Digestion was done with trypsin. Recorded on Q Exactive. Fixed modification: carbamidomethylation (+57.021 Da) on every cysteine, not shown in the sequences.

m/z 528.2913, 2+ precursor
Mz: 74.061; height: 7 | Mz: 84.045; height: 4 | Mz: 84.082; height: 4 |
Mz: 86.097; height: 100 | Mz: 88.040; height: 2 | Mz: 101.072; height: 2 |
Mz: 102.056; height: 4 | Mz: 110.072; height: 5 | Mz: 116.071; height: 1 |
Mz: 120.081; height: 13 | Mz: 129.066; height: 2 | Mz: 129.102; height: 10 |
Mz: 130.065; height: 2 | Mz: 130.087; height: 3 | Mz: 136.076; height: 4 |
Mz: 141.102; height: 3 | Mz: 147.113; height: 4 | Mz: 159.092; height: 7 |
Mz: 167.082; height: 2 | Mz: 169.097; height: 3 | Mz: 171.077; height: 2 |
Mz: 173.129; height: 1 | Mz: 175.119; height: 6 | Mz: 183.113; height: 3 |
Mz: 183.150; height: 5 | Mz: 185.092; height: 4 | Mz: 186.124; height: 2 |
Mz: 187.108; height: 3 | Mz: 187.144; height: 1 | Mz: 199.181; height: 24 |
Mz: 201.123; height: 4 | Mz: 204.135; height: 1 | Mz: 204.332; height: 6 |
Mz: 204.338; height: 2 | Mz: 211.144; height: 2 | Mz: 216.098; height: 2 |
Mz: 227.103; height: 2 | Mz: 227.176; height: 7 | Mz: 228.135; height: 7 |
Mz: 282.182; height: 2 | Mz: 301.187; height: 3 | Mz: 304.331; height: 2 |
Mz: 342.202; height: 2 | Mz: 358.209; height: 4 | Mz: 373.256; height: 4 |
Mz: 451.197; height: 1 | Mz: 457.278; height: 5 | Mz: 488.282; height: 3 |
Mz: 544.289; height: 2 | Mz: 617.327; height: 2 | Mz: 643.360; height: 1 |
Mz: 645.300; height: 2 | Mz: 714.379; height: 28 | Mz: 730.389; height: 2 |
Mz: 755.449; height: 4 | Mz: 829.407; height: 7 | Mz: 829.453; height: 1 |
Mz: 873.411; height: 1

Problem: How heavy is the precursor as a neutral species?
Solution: From (m/z − 1.00728) × 2 we get 1054.568 Da.

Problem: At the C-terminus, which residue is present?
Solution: R = arginine.

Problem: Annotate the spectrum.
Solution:
  175.119 y_1+
  373.256 y_3+
  488.282 y_4+
  617.327 y_5+
  714.379 y_6+
  829.407 y_7+
  227.176 b_2+
  342.202 b_3+
  199.181 a_2+
  227.103 internal-PE
  84.045 immonium E-H2O
  86.097 immonium L/I
  88.040 immonium D
  102.056 immonium E

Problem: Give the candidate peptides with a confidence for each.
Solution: LLDPEDVVR
Est. probability: 99%